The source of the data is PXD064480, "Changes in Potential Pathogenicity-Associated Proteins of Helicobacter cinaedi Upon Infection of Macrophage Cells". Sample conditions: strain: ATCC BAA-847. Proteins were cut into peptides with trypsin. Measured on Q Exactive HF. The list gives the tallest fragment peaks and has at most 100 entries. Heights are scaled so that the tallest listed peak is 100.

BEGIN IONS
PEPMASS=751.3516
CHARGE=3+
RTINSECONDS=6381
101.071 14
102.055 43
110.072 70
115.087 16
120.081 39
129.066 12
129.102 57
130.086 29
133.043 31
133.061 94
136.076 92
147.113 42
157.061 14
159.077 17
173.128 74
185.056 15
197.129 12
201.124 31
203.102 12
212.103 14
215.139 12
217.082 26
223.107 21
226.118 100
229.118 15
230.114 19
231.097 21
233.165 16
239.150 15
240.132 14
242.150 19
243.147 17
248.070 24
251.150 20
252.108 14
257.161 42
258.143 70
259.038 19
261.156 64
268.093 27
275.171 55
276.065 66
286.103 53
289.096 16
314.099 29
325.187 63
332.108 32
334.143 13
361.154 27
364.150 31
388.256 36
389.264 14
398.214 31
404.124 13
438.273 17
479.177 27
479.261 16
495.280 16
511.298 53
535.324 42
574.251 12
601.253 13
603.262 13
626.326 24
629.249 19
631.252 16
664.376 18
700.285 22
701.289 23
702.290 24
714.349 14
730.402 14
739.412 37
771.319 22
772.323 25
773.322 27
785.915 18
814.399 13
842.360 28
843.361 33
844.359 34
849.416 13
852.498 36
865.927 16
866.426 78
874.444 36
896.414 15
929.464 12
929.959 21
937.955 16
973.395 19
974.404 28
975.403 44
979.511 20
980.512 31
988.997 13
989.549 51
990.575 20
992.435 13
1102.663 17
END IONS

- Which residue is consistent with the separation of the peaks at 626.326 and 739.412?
  Observed 113.086, residue mass 113.084, matched to leucine or isoleucine (L/I).

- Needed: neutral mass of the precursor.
  The m/z less the proton mass (1.00728), all multiplied by 3, is 2251.033 Da.

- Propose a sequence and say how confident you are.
  DC(cam)TQC(cam)QDELLHILDLHNK
Match confidence: almost certain
Other contenders: n/a

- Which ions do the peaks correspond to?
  {"Imm-Q": 101.071, "Imm-E": 102.055, "Imm-H": 110.072, "y1-H2O": 129.102, "y1-NH3": 130.086, "Imm-C(cam)": 133.043, "y1": 147.113, "y2-H2O": 243.147, "a2": 248.070, "y2": 261.156, "b2": 276.065, "y3": 398.214, "int. C(cam)QD": 404.124, "int. HILD": 479.261, "y8²⁺": 495.280, "y4": 511.298, "y5": 626.326, "y11-NH3²⁺": 664.376, "y12²⁺": 730.402, "y6": 739.412, "y13-NH3²⁺": 785.915, "y7": 852.498, "y14-NH3²⁺": 865.927, "y14²⁺": 874.444, "y15-H2O²⁺": 929.464, "y15-NH3²⁺": 929.959, "y16²⁺": 988.997, "y8": 989.549}
Probable second peptide in the scan: SIC(cam)MHAAAMKPQVLSYTELDSEFIQK (4+), giving b2 201.124, y2 275.171, b3 361.154, y3 388.256, y4 535.324, b5 629.249, b8 842.360, y7 866.426, y8 979.511